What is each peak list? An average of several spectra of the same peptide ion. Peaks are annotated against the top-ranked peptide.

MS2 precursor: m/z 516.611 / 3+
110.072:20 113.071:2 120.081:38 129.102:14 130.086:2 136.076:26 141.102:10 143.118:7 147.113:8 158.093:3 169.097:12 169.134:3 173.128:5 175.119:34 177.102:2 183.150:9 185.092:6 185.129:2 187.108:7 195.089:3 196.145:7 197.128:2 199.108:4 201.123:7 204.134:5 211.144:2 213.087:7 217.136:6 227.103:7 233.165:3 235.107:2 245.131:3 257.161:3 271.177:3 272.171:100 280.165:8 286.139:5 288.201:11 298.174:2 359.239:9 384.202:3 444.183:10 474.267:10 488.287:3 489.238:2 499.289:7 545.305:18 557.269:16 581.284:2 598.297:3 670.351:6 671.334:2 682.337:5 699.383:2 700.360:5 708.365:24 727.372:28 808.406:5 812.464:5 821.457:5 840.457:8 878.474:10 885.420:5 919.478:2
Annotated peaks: 175.119 y1 +R; 288.201 y2 +I; 359.239 y3 +A; 474.267 y4 +D; 545.305 y5 +A; 708.365 y6 +Y; 821.457 y7 +I; 878.474 y8 +G; 444.183 b4; 557.269 b5 +L; 670.351 b6 +L; 727.372 b7 +G; 840.457 b8 +I; 158.093 y1-NH3; 271.177 y2-NH3; 699.383 a7; 812.464 a8; 136.076 imm Y
Leading candidate: RGDDLLGIYADAIR, very high, 99%
PTMs: none | Molecular formula: C67H110N20O22 | Intensity explained: 38% | Backbone bonds with an ion: 10 of 13 | Protein: Nicotinate phosphoribosyltransferase (pncB, P18133) | Position in protein: 42-55 | Protein's organism: Escherichia coli | Order taken from the database: R1-D4

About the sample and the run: Organism: Escherichia coli. How were the ions fragmented? By HCD.